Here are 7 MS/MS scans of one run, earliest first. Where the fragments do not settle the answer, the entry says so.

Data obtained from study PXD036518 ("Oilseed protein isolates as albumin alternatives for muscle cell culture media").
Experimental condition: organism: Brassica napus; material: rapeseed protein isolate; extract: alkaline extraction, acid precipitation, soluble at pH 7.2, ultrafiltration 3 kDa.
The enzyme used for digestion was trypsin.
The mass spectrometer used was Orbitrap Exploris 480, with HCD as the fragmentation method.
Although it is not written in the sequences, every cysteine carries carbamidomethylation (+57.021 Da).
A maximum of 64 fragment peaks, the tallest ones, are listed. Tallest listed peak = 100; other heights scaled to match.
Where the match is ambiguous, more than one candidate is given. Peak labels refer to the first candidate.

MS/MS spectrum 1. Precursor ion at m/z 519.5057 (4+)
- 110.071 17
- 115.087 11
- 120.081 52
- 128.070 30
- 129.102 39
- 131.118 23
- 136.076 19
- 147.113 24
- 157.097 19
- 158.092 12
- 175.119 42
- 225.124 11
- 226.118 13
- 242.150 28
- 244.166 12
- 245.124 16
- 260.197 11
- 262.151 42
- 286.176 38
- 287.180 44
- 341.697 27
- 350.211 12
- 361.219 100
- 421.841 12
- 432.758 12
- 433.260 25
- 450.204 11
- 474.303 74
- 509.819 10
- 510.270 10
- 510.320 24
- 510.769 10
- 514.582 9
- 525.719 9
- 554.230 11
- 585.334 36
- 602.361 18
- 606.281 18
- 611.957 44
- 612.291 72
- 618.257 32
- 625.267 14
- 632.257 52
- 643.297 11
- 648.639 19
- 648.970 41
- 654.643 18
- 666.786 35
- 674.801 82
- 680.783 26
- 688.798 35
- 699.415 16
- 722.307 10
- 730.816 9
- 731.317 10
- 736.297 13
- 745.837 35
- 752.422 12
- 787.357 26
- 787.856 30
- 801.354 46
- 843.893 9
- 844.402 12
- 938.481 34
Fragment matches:
175.119	y_1
262.151	y_2
361.219	y_3
474.303	y_4
602.361	y_5
699.415	y_6
350.211	y_6++
843.893	y_14++
611.957	y_15+++
654.643	y_16+++
242.150	b_2
632.257	b_10++
688.798	b_11++
801.354	b_13++
158.092	y_1-NH3
245.124	y_2-NH3
585.334	y_5-NH3
341.697	y_6-NH3++
225.124	b_2-NH3
226.118	internal PQ
110.071	imm(H)
120.081	imm(F)
612.291	y_15+++ isotope
844.402	y_14++ isotope
Suggested sequence: IQFEQEQHQGLPQIVSR with a calcium ion in place of two protons (+37.947 Da) (unlocalised) 0.90

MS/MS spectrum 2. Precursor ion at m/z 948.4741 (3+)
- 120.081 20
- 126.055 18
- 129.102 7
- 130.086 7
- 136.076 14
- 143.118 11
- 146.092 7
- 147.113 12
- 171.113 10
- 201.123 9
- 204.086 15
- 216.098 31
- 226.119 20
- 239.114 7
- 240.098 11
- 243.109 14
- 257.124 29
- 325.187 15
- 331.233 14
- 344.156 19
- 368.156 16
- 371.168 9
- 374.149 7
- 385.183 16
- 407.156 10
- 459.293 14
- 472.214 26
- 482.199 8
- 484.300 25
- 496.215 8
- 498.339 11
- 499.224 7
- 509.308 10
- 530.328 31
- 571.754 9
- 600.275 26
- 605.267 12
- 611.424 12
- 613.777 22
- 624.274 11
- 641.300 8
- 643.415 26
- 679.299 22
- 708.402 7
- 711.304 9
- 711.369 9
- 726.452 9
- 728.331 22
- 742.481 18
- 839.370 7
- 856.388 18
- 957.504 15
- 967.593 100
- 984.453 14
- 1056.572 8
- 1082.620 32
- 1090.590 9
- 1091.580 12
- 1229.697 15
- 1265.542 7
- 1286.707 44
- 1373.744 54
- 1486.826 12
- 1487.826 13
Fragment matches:
147.113	y_1
331.233	y_3
459.293	y_4
530.328	y_5
643.415	y_6
742.481	y_7
967.593	y_9
484.300	y_9++
1082.620	y_10
1229.697	y_11
1286.707	y_12
1373.744	y_13
1486.826	y_14
216.098	b_2
344.156	b_3
472.214	b_4
600.275	b_5
728.331	b_6
856.388	b_7
984.453	b_8
129.102	y_1-H2O
130.086	y_1-NH3
711.304	b_6-NH3
839.370	b_7-NH3
201.123	internal LS
226.119	internal PQ
243.109	internal QN
257.124	internal QQ
325.187	internal PQV
371.168	internal QQN
374.149	internal QNM
385.183	internal QQQ
407.156	internal SGFD
499.224	internal QQQN
509.308	internal PQVLA
120.081	imm(F)
1487.826	y_14 isotope
Suggested sequence: SQQQQQQQQNMLSGFDPQVLAQALK 0.99

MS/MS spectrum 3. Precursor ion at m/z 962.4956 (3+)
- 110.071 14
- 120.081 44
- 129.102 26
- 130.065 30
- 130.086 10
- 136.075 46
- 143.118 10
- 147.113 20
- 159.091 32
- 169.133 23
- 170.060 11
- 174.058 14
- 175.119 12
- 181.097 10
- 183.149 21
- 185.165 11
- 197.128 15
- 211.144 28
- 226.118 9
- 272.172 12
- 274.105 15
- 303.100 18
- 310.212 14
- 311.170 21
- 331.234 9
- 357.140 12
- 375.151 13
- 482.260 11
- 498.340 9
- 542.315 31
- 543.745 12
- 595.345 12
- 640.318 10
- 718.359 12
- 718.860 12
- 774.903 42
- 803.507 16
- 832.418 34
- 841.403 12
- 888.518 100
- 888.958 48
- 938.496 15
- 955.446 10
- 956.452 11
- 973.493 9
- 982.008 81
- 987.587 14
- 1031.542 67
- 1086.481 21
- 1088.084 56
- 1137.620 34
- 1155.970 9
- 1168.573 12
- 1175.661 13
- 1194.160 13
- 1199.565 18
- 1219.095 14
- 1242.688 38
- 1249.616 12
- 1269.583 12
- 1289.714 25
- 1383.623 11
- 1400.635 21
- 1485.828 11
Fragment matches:
147.113	y_1
888.518	y_8
987.587	y_9
1175.661	y_11
1289.714	y_12
1485.828	y_14
841.403	b_7
955.446	b_8
1086.481	b_9
543.745	b_9++
1199.565	b_10
1400.635	b_12
129.102	y_1-H2O
130.086	y_1-NH3
1269.583	b_11-NH3
1383.623	b_12-NH3
310.212	internal VPI
311.170	internal NPV
482.260	internal PIAAE
595.345	internal PIAAEI
110.071	imm(H)
120.081	imm(F)
136.075	imm(Y)
956.452	b_8 isotope
Suggested sequence: YCPHALVNMISNPVNSTVPIAAEIFK 0.90

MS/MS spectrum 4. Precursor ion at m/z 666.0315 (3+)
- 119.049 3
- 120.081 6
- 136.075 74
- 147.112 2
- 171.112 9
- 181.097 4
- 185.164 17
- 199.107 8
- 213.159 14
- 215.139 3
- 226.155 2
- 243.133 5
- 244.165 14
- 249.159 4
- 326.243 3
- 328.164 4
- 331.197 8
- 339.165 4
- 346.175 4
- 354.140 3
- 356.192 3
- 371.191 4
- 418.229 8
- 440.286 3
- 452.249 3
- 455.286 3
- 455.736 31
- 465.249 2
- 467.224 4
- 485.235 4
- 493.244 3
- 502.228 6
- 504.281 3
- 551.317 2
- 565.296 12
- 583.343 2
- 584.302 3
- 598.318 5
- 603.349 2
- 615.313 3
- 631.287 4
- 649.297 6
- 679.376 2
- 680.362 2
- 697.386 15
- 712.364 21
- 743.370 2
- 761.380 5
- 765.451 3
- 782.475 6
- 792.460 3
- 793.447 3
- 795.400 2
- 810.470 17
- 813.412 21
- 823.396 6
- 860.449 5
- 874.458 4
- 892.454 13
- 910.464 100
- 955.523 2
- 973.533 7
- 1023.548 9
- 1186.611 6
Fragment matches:
147.112	y_1
244.165	y_2
810.470	y_7
813.412	b_7
226.155	y_2-H2O
551.317	y_5-NH3
792.460	y_7-H2O
793.447	y_7-NH3
583.343	y_10-NH3++
795.400	b_7-H2O
584.302	b_10-H2O++
Suggested sequence: RLVEADELKMEIIPNPK picked at isotope +1 0.40 or LVIEQGGLYLPTFFSSPK 0.15 or VIIEQGGLYLPTFFSSPK 0.05 or RLVEADELKMIEIPNPK picked at isotope +1 0.05

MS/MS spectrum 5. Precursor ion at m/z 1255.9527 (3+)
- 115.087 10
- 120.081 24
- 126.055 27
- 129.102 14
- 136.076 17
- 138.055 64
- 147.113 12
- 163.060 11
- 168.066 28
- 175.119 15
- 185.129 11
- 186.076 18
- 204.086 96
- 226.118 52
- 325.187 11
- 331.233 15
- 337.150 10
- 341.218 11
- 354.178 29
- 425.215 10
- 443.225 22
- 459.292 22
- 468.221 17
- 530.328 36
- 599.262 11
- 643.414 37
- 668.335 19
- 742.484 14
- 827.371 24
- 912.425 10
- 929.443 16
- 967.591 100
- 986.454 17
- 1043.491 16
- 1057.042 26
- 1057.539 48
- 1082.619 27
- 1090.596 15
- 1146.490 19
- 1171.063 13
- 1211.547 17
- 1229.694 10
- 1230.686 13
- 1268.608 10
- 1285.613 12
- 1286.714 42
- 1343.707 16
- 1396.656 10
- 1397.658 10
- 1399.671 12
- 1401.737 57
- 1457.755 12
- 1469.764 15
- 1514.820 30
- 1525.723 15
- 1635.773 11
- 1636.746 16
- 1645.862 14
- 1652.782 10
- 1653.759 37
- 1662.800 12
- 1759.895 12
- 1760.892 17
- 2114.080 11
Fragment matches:
147.113	y_1
331.233	y_3
459.292	y_4
530.328	y_5
643.414	y_6
742.484	y_7
967.591	y_9
1082.619	y_10
1229.694	y_11
1286.714	y_12
1401.737	y_13
1514.820	y_14
1645.862	y_15
1759.895	y_16
1057.042	y_19++
185.129	b_2
443.225	b_5
668.335	b_7
929.443	b_10
1043.491	b_12
1268.608	b_14
1396.656	b_15
1652.782	b_17
129.102	y_1-H2O
425.215	b_5-H2O
912.425	b_10-NH3
1635.773	b_17-NH3
226.118	internal PQ
325.187	internal PQV
341.218	internal QVL
354.178	internal PQQ
468.221	internal PQQN
599.262	internal PQQNM
120.081	imm(F)
1057.539	y_19++ isotope
1397.658	b_15 isotope
1760.892	y_16 isotope
Suggested sequence: LAGSNPQGGFGGPQQQQPQQNMLN(deam)GFDPQVLAQALK picked at isotope +1 0.60 or LAGSNPQGGFGGPQQQQPQQN(deam)MLN(deam)GFDPQVLAQALK 0.10 or LAGSNPQGGFGGPQQQ(deam)QPQQNMLN(deam)GFDPQVLAQALK 0.05 or LAGSNPQGGFGGPQQQQ(deam)PQQNMLN(deam)GFDPQVLAQALK 0.05

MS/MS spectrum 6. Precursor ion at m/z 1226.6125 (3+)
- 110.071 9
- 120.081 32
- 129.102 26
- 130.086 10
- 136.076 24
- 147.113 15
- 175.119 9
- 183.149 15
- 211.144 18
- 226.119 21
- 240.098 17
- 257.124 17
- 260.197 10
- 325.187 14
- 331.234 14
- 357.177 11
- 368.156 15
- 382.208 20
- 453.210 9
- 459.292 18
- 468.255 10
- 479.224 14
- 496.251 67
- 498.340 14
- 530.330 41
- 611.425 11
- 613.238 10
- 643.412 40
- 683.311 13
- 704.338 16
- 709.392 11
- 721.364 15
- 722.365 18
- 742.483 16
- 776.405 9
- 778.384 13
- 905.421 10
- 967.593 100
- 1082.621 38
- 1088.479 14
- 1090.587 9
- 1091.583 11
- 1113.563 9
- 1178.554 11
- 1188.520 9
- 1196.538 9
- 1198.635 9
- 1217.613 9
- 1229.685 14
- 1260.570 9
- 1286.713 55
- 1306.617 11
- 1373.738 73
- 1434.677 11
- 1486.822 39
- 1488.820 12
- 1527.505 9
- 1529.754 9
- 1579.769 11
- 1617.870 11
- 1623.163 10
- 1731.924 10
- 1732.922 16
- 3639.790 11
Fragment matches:
147.113	y_1
260.197	y_2
331.234	y_3
459.292	y_4
530.330	y_5
643.412	y_6
742.483	y_7
967.593	y_9
1082.621	y_10
1229.685	y_11
1286.713	y_12
1373.738	y_13
1486.822	y_14
1617.870	y_15
1731.924	y_16
211.144	b_2
382.208	b_4
496.251	b_5
721.364	b_7
778.384	b_8
1178.554	b_12
1306.617	b_13
1434.677	b_14
129.102	y_1-H2O
130.086	y_1-NH3
1113.563	y_20-H2O++
479.224	b_5-NH3
704.338	b_7-NH3
183.149	a_2
468.255	a_5
226.119	internal PQ
257.124	internal QQ
325.187	internal PQV
120.081	imm(F)
1732.922	y_16 isotope
Suggested sequence: (+26)-LAGNNPQGGSQQQQQQQQNMLSGFDPQVLAQALK 0.70

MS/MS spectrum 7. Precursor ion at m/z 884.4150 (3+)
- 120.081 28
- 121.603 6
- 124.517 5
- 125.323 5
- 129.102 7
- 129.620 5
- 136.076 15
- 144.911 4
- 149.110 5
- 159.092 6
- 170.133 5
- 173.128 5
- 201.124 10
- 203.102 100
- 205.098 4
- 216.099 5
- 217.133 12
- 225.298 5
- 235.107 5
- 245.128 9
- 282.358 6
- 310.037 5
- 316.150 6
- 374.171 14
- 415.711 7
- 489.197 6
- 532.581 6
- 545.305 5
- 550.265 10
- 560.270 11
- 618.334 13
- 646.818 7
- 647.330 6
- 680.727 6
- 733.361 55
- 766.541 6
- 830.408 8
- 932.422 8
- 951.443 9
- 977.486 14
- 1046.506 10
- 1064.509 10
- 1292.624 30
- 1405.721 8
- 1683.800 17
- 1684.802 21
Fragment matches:
203.102	y_2
618.334	b_5
733.361	b_6
830.408	b_7
415.711	b_7++
977.486	b_8
1064.509	b_9
1292.624	b_11
646.818	b_11++
1405.721	b_12
1683.800	b_14
1046.506	b_9-H2O
173.128	internal SL-CO
201.124	internal SL
205.098	internal GF
216.099	internal TN
217.133	internal PF-CO
235.107	internal FS
245.128	internal PF
316.150	internal SLD
374.171	internal PFE
489.197	internal DPFE
560.270	internal PFSLD
120.081	imm(F)
136.076	imm(Y)
1684.802	b_14 isotope
Suggested sequence: RTNVFDPFSLDLYDPFEGFSTPS 0.90